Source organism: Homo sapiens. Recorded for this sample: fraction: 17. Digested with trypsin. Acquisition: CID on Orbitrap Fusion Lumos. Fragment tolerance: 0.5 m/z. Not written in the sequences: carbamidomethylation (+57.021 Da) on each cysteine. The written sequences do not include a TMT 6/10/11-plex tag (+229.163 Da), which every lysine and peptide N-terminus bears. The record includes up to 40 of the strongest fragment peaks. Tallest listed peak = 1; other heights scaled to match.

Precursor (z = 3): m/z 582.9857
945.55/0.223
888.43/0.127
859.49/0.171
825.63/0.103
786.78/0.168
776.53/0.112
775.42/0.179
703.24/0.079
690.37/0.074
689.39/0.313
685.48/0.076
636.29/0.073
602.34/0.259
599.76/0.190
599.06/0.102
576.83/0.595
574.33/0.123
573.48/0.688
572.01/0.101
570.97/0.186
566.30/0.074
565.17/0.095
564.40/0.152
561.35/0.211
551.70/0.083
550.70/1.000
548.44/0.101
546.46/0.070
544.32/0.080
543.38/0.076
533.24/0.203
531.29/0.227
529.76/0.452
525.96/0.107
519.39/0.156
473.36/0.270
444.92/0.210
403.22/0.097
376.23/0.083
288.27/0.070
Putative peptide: SDTELLGLSAQDLR
Confidence in the match: almost certain, 99%
Alternative assignments: none found
Calculated mass: 1745.9362 Da
Intensity explained: 58%
From protein: Lysine-specific demethylase 5C (KDM5C, P41229)
Position in protein: 1128-1141
Observed mass: 1745.935 Da
Explained peaks:
- 288.27: y2
- 403.22: y3
- 444.92: b6++
- 473.36: b7++
- 529.76: b8++
- 531.29: y4
- 533.24: b3
- 543.38: y10++
- 564.40: b9-H2O++
- 573.48: b9++
- 576.83: precursor-H2O+++
- 602.34: y5
- 689.39: y6
- 690.37: y6 isotope
- 775.42: b5
- 776.53: b5 isotope
- 859.49: y8
- 888.43: b6
- 945.55: b7